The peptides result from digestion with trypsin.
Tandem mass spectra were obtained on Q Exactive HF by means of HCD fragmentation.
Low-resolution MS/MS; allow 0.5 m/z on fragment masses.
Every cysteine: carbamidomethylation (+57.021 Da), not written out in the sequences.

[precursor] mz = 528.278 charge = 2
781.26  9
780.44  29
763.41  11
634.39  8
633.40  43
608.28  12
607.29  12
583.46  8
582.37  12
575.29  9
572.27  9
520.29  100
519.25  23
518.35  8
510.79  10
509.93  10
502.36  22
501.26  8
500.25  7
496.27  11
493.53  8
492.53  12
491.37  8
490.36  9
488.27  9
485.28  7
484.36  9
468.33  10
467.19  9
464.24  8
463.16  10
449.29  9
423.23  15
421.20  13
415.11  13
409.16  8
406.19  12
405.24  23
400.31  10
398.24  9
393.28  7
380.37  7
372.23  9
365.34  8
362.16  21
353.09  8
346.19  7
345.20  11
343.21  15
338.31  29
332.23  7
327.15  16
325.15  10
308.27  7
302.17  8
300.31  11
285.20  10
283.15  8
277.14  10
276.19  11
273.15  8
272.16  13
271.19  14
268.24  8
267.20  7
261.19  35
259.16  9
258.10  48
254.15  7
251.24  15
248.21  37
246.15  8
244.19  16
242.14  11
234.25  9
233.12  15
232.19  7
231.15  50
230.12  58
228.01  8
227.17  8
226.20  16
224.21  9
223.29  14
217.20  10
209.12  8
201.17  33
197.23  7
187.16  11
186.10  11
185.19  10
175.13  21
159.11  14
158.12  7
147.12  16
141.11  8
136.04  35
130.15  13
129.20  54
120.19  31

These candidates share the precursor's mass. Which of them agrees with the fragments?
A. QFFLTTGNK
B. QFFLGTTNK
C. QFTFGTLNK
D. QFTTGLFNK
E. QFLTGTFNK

B (QFFLGTTNK). Tally of matched b and y ions: 8 for A, 11 for B, 5 for C, 5 for D and 6 for E.

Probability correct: 0.99
Marked peaks:
147.12,y1
261.19,y2
362.16,y3
520.29,y5
633.40,y6
780.44,y7
276.19,b2
423.23,b3
129.20,y1-H2O
244.19,y2-NH3
345.20,y3-NH3
763.41,y7-NH3
258.10,b2-H2O
405.24,b3-H2O
518.35,b4-H2O
575.29,b5-H2O
248.21,a2
120.19,F immonium
634.39,y6 13C
781.26,y7 13C